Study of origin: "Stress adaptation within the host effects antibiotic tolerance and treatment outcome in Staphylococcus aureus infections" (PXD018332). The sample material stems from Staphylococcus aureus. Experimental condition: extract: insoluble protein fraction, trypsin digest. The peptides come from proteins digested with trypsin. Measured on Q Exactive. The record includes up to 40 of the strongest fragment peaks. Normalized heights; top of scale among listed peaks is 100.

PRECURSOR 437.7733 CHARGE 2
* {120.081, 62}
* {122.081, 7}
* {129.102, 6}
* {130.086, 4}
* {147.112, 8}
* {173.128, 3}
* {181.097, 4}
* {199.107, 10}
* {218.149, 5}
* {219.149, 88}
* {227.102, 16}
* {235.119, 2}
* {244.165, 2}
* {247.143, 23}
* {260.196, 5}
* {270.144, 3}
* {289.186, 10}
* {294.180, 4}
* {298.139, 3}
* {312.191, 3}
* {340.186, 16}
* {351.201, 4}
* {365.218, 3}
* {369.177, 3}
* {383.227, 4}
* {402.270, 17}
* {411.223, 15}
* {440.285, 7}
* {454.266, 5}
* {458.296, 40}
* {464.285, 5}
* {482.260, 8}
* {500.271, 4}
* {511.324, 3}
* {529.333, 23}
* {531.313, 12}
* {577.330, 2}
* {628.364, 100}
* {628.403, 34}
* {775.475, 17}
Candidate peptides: {"VFVAPTIK": "99%"}
Calculated mass: 873.5324 Da | Precursor mass error: -0.4 ppm | Matched intensity: 59% | Bonds covered: 6 of 7 | Observed mass: 873.532 Da | Residues whose order the peaks leave open: P5-T6
Fragment ions:
147.112  y1
260.196  y2
458.296  y4
529.333  y5
628.403  y6
775.475  y7
247.143  b2
129.102  y1-H2O
130.086  y1-NH3
440.285  y4-H2O
511.324  y5-H2O
219.149  a2
181.097  PT-H2O internal
199.107  PT internal
270.144  APT internal
294.180  PTI-H2O internal
312.191  PTI internal
383.227  APTI internal
120.081  immonium F
Likely also present: VFPELAAK/2 at m/z 437.76, with y2 218.149, y3 289.186, y4 402.270, y5 531.313, y6 628.364